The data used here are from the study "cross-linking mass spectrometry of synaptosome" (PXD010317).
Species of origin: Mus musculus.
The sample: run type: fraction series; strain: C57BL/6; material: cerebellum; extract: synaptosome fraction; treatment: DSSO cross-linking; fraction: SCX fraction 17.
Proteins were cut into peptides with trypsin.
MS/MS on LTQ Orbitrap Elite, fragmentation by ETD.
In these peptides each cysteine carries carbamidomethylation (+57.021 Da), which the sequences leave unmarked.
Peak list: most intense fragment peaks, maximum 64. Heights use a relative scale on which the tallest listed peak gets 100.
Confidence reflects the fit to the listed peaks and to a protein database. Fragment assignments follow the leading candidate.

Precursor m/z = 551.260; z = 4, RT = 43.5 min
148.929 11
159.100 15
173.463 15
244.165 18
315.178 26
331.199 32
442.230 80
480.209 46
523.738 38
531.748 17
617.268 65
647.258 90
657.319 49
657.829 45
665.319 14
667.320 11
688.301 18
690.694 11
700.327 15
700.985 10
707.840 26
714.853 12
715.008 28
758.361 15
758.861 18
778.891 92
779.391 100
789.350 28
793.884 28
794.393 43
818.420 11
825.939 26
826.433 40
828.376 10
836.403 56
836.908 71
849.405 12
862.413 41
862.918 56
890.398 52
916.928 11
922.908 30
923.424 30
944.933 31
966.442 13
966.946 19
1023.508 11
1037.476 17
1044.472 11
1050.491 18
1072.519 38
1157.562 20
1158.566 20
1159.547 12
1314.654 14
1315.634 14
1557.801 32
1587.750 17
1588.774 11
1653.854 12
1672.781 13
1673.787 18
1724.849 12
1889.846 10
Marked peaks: y2 at 244.165 | z3 at 315.178 | y3 at 331.199 | c4 at 480.209 | z10++ at 523.738 | c5 at 617.268 | z6 at 647.258 | z13++ at 657.319 | c6 at 688.301 | z20+++ at 700.327 | z14++ at 707.840 | z15++ at 758.361 | z15++ isotope at 758.861 | c15++ at 778.891 | c15++ isotope at 779.391 | c7 at 789.350 | z16++ at 793.884 | c16++ at 836.403 | c16++ isotope at 836.908 | z17++ at 862.413 | z17++ isotope at 862.918 | c8 at 890.398 | c18++ at 944.933 | c10 at 1044.472 | c11 at 1157.562 | c11 isotope at 1158.566 | z11 at 1159.547
Hits:
1) SDPYHATTGPLSPSKDCGSPK (near certain, 99%)
Mods: only the fixed ones; Calculated mass: 2201.0059 Da; Share of listed intensity explained: 59%; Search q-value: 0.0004; From protein: Gap junction alpha-1 protein (Gja1, P23242); Protein's organism: Mus musculus; Observed mass: 2201.011 Da